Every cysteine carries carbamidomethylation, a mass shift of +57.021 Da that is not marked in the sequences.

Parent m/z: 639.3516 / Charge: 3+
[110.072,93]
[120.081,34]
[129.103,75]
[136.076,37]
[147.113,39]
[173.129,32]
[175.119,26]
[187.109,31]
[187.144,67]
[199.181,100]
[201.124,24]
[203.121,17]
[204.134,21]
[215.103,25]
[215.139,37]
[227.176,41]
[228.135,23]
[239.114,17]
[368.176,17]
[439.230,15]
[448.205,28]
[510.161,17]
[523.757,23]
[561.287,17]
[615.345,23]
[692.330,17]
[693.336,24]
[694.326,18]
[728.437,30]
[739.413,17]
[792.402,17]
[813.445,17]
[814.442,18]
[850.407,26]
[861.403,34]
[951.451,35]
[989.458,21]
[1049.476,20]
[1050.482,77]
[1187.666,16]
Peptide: SLTHLSLANNHLETLPR (fairly high, 90%)
Monoisotopic mass: 1915.0276 Da
Mass error: +2.8 ppm
Share of listed intensity explained: 21%
Backbone bonds with an ion: 5 of 16
Precursor neutral mass: 1915.033 Da
Residues the ladder does not order: S1-L2, T3-H4, L5-H11, E13-P16
Annotated peaks: 110.07 immonium H, 173.13 a2, 175.12 y1, 201.12 b2, 439.23 b4, 615.35 y5, 728.44 y6, 739.41 y13(2+)

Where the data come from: organism=Homo sapiens. Experimental condition: material: brain tissue; clinical group: idiopathic Parkinson's disease. The proteins were cleaved with trypsin. The mass spectrometer used was Q Exactive HF, with HCD as the fragmentation method.